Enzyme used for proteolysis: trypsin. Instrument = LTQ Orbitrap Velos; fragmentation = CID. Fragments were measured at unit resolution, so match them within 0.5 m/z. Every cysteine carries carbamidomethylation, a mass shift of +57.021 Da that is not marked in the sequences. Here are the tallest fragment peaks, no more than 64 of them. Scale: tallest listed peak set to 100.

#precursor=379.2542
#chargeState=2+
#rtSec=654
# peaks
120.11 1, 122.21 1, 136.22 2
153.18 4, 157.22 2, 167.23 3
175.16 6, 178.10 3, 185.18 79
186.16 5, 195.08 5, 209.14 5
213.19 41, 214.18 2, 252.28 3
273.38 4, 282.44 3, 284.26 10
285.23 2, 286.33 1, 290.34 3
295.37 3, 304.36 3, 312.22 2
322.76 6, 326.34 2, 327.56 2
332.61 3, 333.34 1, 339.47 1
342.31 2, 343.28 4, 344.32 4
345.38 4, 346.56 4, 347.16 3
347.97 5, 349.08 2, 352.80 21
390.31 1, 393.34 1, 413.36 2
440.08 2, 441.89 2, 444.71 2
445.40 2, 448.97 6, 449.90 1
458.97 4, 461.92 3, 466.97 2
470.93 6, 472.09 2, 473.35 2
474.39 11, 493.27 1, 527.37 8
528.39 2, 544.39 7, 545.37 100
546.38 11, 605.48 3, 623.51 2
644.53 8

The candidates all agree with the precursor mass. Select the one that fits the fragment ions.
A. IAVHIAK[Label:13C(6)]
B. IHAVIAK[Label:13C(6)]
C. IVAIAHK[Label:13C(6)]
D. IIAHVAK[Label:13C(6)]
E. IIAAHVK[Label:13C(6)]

C - IVAIAHK[Label:13C(6)]. Count of matched b and y ions: 7 for A, 4 for B, 10 for C, 4 for D and 5 for E.

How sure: high, 95%
Fragment ions: y1 at 153.18, y2 at 290.34, y4 at 474.39, y5 at 545.37, y6 at 644.53, y6++ at 322.76, b2 at 213.19, b3 at 284.26, b6 at 605.48, y3-H2O at 343.28, y3-NH3 at 344.32, y5-H2O at 527.37, a2 at 185.18, y5 isotope at 546.38